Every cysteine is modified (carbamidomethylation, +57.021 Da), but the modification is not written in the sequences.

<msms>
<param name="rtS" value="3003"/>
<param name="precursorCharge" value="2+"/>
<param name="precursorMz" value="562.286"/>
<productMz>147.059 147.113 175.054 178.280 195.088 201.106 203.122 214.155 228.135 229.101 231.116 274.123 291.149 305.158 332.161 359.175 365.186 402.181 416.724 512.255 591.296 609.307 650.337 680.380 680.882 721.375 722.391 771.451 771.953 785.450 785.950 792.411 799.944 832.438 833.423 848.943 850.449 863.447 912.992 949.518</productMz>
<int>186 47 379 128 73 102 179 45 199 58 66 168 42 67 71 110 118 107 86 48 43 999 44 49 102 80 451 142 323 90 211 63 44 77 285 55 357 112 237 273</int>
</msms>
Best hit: [+43.0058]-MVQIPFSMK (0.90)
Modified residues: carbamylation on the N-terminus
Cleavages seen: 7 of 8
Protein match: PMS1 protein homolog 1 (PMS1, P54277)
Position in protein: 696-704
Annotated peaks: {"609.307": "y(5)+", "722.391": "y(6)+", "175.054": "b(1)+", "850.449": "y(7)+", "833.423": "y(7)-NH3+", "949.518": "y(8)+", "228.135": "internal VQ", "147.059": "a(1)+", "274.123": "b(2)+", "365.186": "y(3)+", "402.181": "b(3)+", "416.724": "y(7)-H2O++", "832.438": "y(7)-H2O+", "332.161": "internal PFS", "305.158": "y(5)++", "512.255": "y(4)+", "147.113": "y(1)+", "591.296": "y(5)-H2O+"}

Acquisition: Species in the dataset: Homo sapiens and Mus musculus. Sample details: genotype: JMJD5 wild type. Proteolysis: trypsin. The mass spectrometer used was Orbitrap Fusion Lumos, with HCD as the fragmentation method.